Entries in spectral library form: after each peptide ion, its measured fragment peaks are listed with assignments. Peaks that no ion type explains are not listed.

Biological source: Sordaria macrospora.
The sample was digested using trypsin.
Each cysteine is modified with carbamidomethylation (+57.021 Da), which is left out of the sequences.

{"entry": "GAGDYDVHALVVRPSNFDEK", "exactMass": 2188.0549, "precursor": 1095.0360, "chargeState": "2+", "ions": [[1913.890,24,"b18"],[1610.861,20,"y14"],[1511.805,43,"y13"],[1494.776,9,"y13-NH3"],[1374.736,100,"y12"],[1357.718,10,"y12-NH3"],[1353.678,18,"b13"],[1303.698,82,"y11"],[1197.585,20,"b12"],[1190.613,67,"y10"],[1098.525,39,"b11"],[1091.550,61,"y9"],[1022.488,26,"y18-NH3++"],[999.458,54,"b10"],[992.479,45,"y8"],[975.457,5,"y8-NH3"],[957.460,11,"b18++"],[886.366,77,"b9"],[836.381,49,"y7"],[815.330,71,"b8"],[805.936,11,"y14++"],[787.336,35,"a8"],[756.402,8,"y13++"],[678.276,24,"b7"],[660.265,6,"b7-H2O"],[650.280,5,"a7"],[579.202,24,"b6"],[561.201,14,"b6-H2O"],[538.250,5,"y4"],[464.179,6,"b5"],[451.144,5,"int GDYD"],[308.172,6,"int VHA"],[301.116,12,"b4"],[276.155,20,"y2"],[258.144,15,"y2-H2O"],[237.136,5,"int VH"]]}
Match confidence: 0.99

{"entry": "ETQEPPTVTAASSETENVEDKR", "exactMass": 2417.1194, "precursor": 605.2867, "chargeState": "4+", "ions": [[1536.718,54,"y14"],[1293.586,76,"y11"],[1206.556,63,"y10"],[1119.526,25,"y9"],[990.480,67,"y8"],[882.421,22,"b8"],[865.402,10,"b8-NH3"],[783.350,30,"b7"],[760.393,59,"y6"],[718.331,43,"y13++"],[682.822,50,"y12++"],[646.349,16,"y5"],[547.283,27,"y4"],[488.197,10,"b4"],[470.190,28,"b4-H2O"],[418.241,16,"y3"],[395.230,7,"int PPTV"],[341.144,33,"b3-H2O"],[303.213,100,"y2"],[296.161,25,"int PPT"],[278.149,39,"int PPT-H2O"],[258.108,24,"int QE"],[230.113,10,"int TQ"],[213.087,18,"b2-H2O"],[212.103,8,"int TQ-H2O"],[203.102,7,"a2"],[201.123,9,"int TV"],[175.119,46,"y1"],[173.092,22,"int TA"]]}
Match confidence: 0.99

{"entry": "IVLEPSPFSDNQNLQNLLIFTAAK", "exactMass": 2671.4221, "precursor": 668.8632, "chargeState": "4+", "ions": [[1118.658,32,"y10"],[990.599,65,"y9"],[973.571,4,"y9-NH3"],[883.489,6,"b8"],[876.553,25,"y8"],[763.472,96,"y7"],[650.387,100,"y6"],[639.370,26,"b6"],[631.269,8,"int PSPFSD"],[621.364,25,"b6-H2O"],[561.234,4,"int PFSDN"],[537.304,70,"y5"],[470.235,3,"int NQNL"],[455.286,46,"b4"],[447.187,6,"int PFSD"],[427.288,11,"a4"],[390.234,23,"y4"],[356.192,8,"int QNL"],[342.204,13,"int VLE"],[341.219,7,"int NLL"],[326.244,28,"b3"],[289.187,16,"y3"],[245.128,3,"int PF"],[243.134,26,"int LE"],[243.108,13,"int NQ"],[242.150,7,"int LQ"],[228.135,6,"int NL"],[227.176,6,"int LL"],[218.150,13,"y2"],[217.133,11,"int PF-CO"],[215.139,7,"int LE-CO"],[213.160,76,"b2"],[200.140,14,"y2-H2O"],[199.180,5,"int LL-CO"],[185.165,66,"a2"]]}
Match confidence: 0.99